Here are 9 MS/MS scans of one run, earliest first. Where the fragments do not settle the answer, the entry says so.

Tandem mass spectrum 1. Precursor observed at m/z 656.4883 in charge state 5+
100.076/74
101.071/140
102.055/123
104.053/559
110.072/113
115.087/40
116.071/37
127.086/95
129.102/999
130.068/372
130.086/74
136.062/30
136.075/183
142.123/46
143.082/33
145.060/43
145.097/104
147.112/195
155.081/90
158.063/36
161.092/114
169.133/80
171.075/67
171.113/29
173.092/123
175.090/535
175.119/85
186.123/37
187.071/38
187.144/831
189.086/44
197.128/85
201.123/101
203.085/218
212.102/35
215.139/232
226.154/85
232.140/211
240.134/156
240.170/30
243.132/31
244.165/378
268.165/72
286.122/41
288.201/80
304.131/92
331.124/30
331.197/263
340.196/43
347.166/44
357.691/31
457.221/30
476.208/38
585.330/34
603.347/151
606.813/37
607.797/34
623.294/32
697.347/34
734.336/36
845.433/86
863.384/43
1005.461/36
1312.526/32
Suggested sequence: MATLTSGGEKPNKDLESC[Carbamidomethyl]S[Phospho]DDDNQGSKSPK at M+2, probability 15% or MATLTSGGEKPNKDLES[Phospho]C[Carbamidomethyl]SDDDNQGSKSPK at M+2, probability 15% or MATLTS[Phospho]GGEKPNKDLESC[Carbamidomethyl]SDDDNQGSKSPK at M+2, probability 15% or MATLT[Phospho]SGGEKPNKDLESC[Carbamidomethyl]SDDDNQGSKSPK at M+2, probability 10%
Same sequence; the site is what is uncertain.
Fragment annotation under the best match: 101.07 (imm Q) | 102.06 (imm E) | 104.05 (imm M) | 129.10 (y1-H2O) | 130.09 (y1-NH3) | 147.11 (y1) | 175.09 (a2) | 203.09 (b2) | 226.15 (y2-H2O) | 244.17 (y2) | 286.12 (b3-H2O) | 304.13 (b3) | 331.12 (int(SGGE)) | 331.20 (y3) | 340.20 (int(KPN)) | 357.69 (y7-NH3²⁺) | 585.33 (y6-H2O) | 603.35 (y6) | 697.35 (int(PNKDLE))

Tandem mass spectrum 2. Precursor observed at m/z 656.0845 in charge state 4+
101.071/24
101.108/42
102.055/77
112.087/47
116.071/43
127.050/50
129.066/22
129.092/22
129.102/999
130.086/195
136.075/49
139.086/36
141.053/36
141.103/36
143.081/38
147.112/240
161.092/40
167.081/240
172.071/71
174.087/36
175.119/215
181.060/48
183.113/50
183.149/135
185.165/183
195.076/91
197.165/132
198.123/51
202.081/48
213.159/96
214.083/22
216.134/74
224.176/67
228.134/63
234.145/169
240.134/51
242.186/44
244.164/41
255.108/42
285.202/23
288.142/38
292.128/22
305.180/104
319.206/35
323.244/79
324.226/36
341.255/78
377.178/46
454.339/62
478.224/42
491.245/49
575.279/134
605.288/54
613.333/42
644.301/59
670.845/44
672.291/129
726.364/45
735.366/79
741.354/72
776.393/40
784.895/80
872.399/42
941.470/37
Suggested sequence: KLVINSGNGAVEDRKPS[Phospho]GLNGEASK at M+1, probability 95%
Fragment annotation: 101.11 (a1) | 102.06 (imm E) | 112.09 (imm R-NH3) | 129.10 (y1-H2O) | 130.09 (y1-NH3) | 147.11 (y1) | 216.13 (y2-H2O) | 224.18 (b2-H2O) | 228.13 (int(GAV)) | 234.15 (y2) | 242.19 (b2) | 305.18 (y3) | 319.21 (b6-H2O²⁺) | 323.24 (b3-H2O) | 324.23 (b3-NH3) | 341.26 (b3) | 454.34 (b4) | 491.25 (y5) | 605.29 (y6) | 613.33 (y12-H3PO4²⁺) | 670.85 (y13-H3PO4²⁺) | 735.37 (y14-H3PO4²⁺) | 941.47 (y10-H3PO4)

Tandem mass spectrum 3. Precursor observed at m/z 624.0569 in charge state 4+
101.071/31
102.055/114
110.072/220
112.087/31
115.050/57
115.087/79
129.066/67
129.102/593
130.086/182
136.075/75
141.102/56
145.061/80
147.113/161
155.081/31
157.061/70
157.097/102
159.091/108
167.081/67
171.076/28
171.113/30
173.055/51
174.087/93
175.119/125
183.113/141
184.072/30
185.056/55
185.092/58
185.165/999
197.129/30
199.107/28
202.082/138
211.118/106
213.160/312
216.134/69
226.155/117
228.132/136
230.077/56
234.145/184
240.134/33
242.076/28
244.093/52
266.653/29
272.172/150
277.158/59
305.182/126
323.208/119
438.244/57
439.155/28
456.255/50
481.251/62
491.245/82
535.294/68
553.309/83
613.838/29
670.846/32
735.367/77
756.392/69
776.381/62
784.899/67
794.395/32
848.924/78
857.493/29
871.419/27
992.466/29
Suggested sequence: LVINSGN[Deamidated]GAVEDRKPS[Phospho]GLNGEASK, probability 65% or LVIN[Deamidated]SGNGAVEDRKPS[Phospho]GLNGEASK, probability 15% or LVINSGNGAVEDRKPS[Phospho]GLNGEASK at M+1, probability 5%
The 1 Da shift has two readings: isotope or deamidation.
Fragment annotation under the best match: 102.06 (imm E) | 112.09 (imm R-NH3) | 129.10 (y1-H2O) | 130.09 (y1-NH3) | 147.11 (y1) | 185.17 (a2) | 213.16 (b2) | 216.13 (y2-H2O) | 230.08 (int(GN[Deamidated]G)) | 234.15 (y2) | 244.09 (int(N[Deamidated]GA)) | 305.18 (y3) | 491.25 (y5) | 670.85 (y13-H3PO4²⁺) | 735.37 (y14-H3PO4²⁺) | 756.39 (b8) | 784.90 (y15-H3PO4²⁺)

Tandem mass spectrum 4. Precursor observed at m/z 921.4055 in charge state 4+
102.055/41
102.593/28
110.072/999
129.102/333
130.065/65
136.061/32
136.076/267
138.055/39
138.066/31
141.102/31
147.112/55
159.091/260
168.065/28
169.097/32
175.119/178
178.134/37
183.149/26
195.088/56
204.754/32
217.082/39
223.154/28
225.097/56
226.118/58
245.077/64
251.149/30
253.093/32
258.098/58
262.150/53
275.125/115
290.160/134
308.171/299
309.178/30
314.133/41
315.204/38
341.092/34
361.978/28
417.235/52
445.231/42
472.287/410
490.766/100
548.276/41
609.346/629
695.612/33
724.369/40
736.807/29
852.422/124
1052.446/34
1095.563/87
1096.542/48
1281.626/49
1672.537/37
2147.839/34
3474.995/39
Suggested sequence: IGHHSTS[Phospho]DDSSAYRSVDEVNYWDKQDHPISR at M+1, probability 20% or IGHHS[Phospho]TSDDSSAYRSVDEVNYWDKQDHPISR at M+1, probability 15% or IGHHSTSDDSSAYRS[Phospho]VDEVNYWDKQDHPISR at M+1, probability 15% or IGHHSTSDDS[Phospho]SAYRSVDEVNYWDKQDHPISR at M+1, probability 10%
Same sequence; the site is what is uncertain.
Fragment annotation under the best match: 102.06 (imm E) | 110.07 (imm H) | 136.08 (imm Y) | 159.09 (imm W) | 175.12 (y1) | 195.09 (int(GH)) | 217.08 (int(DE-CO)) | 225.10 (int(HS)) | 245.08 (int(DE)) | 253.09 (int(DH)) | 262.15 (y2) | 275.13 (int(HH)) | 290.16 (b3-H2O) | 308.17 (b3) | 417.24 (a4) | 445.23 (b4) | 472.29 (y4) | 490.77 (y8²⁺) | 548.28 (y9²⁺) | 609.35 (y5) | 724.37 (y6) | 852.42 (y7) | 1095.56 (y9) | 1281.63 (y10)

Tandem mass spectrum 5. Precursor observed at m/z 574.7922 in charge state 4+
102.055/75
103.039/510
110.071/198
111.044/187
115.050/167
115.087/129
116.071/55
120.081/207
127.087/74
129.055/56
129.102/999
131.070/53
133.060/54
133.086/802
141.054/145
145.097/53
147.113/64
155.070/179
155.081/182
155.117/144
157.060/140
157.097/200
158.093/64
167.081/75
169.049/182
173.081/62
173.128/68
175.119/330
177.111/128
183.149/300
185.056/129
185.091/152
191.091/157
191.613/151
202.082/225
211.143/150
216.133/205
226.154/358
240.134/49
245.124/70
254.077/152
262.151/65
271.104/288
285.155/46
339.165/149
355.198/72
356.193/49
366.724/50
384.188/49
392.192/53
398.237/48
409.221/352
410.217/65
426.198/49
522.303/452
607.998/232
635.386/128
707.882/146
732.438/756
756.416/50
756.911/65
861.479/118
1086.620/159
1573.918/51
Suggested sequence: SNS[Phospho]ISKSPGPSSPKEPLLFSR at M+1, probability 70% or SNSIS[Phospho]KSPGPSSPKEPLLFSR at M+1, probability 20% or SNSISKS[Phospho]PGPSSPKEPLLFSR at M+1, probability 5%
Same sequence; the site is what is uncertain.
Fragment annotation under the best match: 102.06 (imm E) | 120.08 (imm F) | 158.09 (y1-NH3) | 175.12 (y1) | 185.06 (b2-NH3) | 202.08 (b2) | 245.12 (y2-NH3) | 262.15 (y2) | 271.10 (b3-H3PO4) | 339.17 (int(SPGP)) | 355.20 (int(PKE)) | 366.72 (y6²⁺) | 384.19 (b4-H3PO4) | 392.19 (y3-NH3) | 409.22 (y3) | 426.20 (int(PGPSS)) | 522.30 (y4) | 635.39 (y5) | 707.88 (y13²⁺) | 732.44 (y6) | 756.42 (y14²⁺) | 756.91 (y14²⁺ iso1) | 861.48 (y7) | 1086.62 (y9)

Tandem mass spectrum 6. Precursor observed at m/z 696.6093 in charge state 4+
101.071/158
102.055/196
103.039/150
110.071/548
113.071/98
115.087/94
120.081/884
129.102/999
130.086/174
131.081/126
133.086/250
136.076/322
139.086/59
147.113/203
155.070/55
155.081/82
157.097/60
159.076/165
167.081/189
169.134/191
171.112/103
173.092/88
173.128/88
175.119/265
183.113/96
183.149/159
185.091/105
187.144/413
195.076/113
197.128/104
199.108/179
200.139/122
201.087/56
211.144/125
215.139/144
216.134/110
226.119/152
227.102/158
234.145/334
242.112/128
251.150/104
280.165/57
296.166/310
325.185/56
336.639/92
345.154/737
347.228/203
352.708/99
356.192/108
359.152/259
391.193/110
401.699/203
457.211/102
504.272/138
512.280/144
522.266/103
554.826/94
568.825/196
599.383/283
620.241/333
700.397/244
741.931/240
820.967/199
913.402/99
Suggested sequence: KASS[Phospho]PS[Phospho]PLTIGTPESQRKPSIILSK at M+1, probability 60% or KAS[Phospho]SPS[Phospho]PLTIGTPESQRKPSIILSK at M+1, probability 25%
Same sequence; the site is what is uncertain.
Fragment annotation under the best match: 101.07 (imm Q) | 102.06 (imm E) | 129.10 (y1-H2O) | 130.09 (y1-NH3) | 147.11 (y1) | 183.11 (b2-NH3) | 200.14 (b2) | 216.13 (y2-H2O) | 234.15 (y2) | 347.23 (y3) | 356.19 (b4-H3PO4) | 359.15 (b7-H3PO4²⁺) | 620.24 (b6-H3PO4) | 741.93 (y13²⁺) | 820.97 (y15²⁺)

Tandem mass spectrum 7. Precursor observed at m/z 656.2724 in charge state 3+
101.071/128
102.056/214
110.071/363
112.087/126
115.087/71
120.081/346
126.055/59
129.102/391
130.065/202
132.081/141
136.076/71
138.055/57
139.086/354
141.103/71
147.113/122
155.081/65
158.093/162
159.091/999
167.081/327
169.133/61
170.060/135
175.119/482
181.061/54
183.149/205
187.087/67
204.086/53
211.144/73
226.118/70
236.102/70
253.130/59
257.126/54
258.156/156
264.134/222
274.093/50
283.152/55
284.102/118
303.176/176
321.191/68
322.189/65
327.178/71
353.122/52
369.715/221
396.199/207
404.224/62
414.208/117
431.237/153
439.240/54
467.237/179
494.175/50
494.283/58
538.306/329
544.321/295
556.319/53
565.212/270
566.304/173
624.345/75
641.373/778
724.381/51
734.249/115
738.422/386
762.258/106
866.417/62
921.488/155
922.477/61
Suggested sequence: RTS[Phospho]S[Phospho]AVWNS[Phospho]PPLQGAR, probability 90% or RT[Phospho]SS[Phospho]AVWNS[Phospho]PPLQGAR, probability 5%
Same sequence; the site is what is uncertain.
Fragment annotation under the best match: 101.07 (imm Q) | 112.09 (imm R-NH3) | 158.09 (y1-NH3) | 159.09 (imm W) | 175.12 (y1) | 183.15 (int(PL-CO)) | 211.14 (int(PL)) | 257.13 (int(QGA)) | 258.16 (b2) | 303.18 (y3) | 321.19 (y6²⁺) | 327.18 (b3-H3PO4) | 369.72 (y7²⁺) | 404.22 (y8-H3PO4²⁺) | 414.21 (y4-NH3) | 431.24 (y4) | 494.18 (b4-H3PO4) | 544.32 (y5) | 565.21 (b5-H3PO4) | 624.35 (y6-NH3) | 641.37 (y6) | 738.42 (y7) | 762.26 (b6) | 921.49 (y9-H3PO4)

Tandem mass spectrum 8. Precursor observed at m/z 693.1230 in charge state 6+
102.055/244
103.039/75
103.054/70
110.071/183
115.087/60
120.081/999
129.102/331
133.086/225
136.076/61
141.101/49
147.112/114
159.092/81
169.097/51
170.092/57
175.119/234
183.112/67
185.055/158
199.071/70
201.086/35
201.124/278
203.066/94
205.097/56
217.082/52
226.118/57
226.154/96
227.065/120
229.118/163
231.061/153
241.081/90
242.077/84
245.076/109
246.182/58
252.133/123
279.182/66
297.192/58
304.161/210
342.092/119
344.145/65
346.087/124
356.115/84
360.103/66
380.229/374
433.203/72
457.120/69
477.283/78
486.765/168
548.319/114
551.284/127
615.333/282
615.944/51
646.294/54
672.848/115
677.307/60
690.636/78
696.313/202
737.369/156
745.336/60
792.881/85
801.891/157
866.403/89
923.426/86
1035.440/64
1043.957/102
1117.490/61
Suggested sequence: KPAT[Phospho]PAEDDEDDDIDLFGS[Phospho]DNEEEDKEAAQLREER at M+2, probability 99%
Fragment annotation: 102.06 (imm E) | 120.08 (imm F) | 141.10 (int(PA-CO)) | 169.10 (int(PA)) | 175.12 (y1) | 201.09 (int(AE)) | 201.12 (int(DI-CO)) | 203.07 (int(DD-CO)) | 205.10 (int(FG)) | 217.08 (int(ED-CO)) | 226.15 (b2) | 227.07 (int(ED-H2O)) | 229.12 (int(DI)) | 231.06 (int(DD)) | 245.08 (int(ED)) | 279.18 (b3-H2O) | 297.19 (b3) | 304.16 (y2) | 342.09 (int(EDD-H2O)) | 344.15 (int(DDI)) | 346.09 (int(DDD)) | 360.10 (int(EDD)) | 380.23 (b4-H3PO4) | 433.20 (y3) | 477.28 (b5-H3PO4) | 486.77 (y8²⁺) | 548.32 (b6-H3PO4) | 551.28 (y9²⁺) | 615.33 (y10²⁺) | 646.29 (b6) | 672.85 (y11²⁺) | 737.37 (y12²⁺) | 792.88 (y13-H2O²⁺) | 801.89 (y13²⁺) | 866.40 (y14²⁺) | 923.43 (y15²⁺) | 1043.96 (y18-H3PO4²⁺) | 1117.49 (y19-H3PO4²⁺)

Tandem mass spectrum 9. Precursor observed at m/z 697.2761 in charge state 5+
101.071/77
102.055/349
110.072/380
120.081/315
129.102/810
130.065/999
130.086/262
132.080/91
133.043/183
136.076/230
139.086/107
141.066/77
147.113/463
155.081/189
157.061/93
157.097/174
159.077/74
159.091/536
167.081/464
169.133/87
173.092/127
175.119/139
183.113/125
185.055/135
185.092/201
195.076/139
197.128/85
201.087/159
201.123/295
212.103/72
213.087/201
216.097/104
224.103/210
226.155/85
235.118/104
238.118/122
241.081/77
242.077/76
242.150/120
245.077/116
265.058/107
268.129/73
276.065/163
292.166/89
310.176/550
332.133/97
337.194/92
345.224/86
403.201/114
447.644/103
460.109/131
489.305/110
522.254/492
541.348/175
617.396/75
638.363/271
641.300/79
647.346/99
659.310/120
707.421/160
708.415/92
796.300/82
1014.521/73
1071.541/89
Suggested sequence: C[Carbamidomethyl]DDS[Phospho]PRT[Phospho]PSNTPSAEADWS[Phospho]PGLELHPDYK, probability 30% or C[Carbamidomethyl]DDS[Phospho]PRT[Phospho]PSNT[Phospho]PSAEADWSPGLELHPDYK, probability 20% or C[Carbamidomethyl]DDS[Phospho]PRTPSNT[Phospho]PSAEADWS[Phospho]PGLELHPDYK, probability 10% or C[Carbamidomethyl]DDS[Phospho]PRT[Phospho]PSNTPS[Phospho]AEADWSPGLELHPDYK, probability 5%
Same sequence; the site is what is uncertain.
Fragment annotation under the best match: 102.06 (imm E) | 110.07 (imm H) | 129.10 (y1-H2O) | 130.09 (y1-NH3) | 133.04 (a1) | 136.08 (imm Y) | 147.11 (y1) | 159.09 (imm W) | 276.07 (b2) | 292.17 (y2-H2O) | 310.18 (y2) | 447.64 (b7-H3PO4²⁺) | 460.11 (b4-H3PO4) | 522.25 (y4) | 641.30 (y5-H2O) | 647.35 (int(PGLELH)) | 659.31 (y5) | 1014.52 (y8) | 1071.54 (y9)

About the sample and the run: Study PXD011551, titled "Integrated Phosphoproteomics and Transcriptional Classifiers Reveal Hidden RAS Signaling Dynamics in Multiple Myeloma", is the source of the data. Sampled organism(s): Homo sapiens. Recorded for this sample: health: multiple myeloma; strain: MM.1S; extract: phosphopeptide enrichment (Fe3+-IMAC). The proteins were cleaved with trypsin. Fragment spectra were generated by HCD and measured on Q Exactive Plus.